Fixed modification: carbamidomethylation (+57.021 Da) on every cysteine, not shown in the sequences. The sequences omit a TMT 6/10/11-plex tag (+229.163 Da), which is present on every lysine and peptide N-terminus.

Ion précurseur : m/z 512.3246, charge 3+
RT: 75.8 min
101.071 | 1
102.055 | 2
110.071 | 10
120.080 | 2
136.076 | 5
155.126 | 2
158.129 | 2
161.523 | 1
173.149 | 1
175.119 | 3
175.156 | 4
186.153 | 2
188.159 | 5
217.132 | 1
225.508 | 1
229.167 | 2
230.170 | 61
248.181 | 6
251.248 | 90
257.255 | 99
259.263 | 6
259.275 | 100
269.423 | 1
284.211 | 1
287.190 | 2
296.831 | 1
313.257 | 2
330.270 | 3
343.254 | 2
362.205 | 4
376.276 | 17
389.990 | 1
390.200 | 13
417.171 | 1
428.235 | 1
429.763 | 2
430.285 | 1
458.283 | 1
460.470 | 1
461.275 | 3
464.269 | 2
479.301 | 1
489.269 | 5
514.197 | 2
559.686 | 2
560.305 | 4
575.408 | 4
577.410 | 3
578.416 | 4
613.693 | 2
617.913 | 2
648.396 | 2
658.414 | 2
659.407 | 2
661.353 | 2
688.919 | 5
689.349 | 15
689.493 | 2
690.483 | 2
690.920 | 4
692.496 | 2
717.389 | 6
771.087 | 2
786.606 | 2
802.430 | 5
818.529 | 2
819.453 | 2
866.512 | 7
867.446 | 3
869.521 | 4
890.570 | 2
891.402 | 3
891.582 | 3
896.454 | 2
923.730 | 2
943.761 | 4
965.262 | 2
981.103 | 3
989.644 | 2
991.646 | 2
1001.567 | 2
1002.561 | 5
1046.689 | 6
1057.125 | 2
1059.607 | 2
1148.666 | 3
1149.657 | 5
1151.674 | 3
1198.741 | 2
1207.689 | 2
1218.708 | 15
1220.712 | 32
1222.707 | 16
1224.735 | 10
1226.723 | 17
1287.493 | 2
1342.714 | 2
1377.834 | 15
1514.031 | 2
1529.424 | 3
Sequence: CVAEIKK
Est. probability: 90%
PTMs: only the fixed ones; Elemental formula: C60[13C]12H126N13[15N]3O17S; Theoretical neutral mass: 1533.9521 Da; Mass error: -0.1 ppm; Explained intensity: 19%; Bonds covered: 6 of 6; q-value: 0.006; Organism: Mytilus galloprovincialis; Measured neutral mass: 1533.952 Da
Fragment annotation:
ion	m/z
immonium E	102.055
tag ion	230.170
a1	362.205
y1	376.276
b1	390.200
a2	461.275
b2	489.269
b3	560.305
a4	661.353
b4	689.349
b5	802.430
y5	1046.689

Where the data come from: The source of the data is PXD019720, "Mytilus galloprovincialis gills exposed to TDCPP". The sample originates from Mytilus galloprovincialis. Conditions of this sample: run type: fraction series; material: gills; mixed conditions: control, solvent control (acetone) and TDCPP 10 µg/L at 7 and 28 days; extract: high pH reversed-phase peptide fraction; fraction: fraction 6. The proteins underwent trypsin digestion. The instrument was LTQ Orbitrap Elite.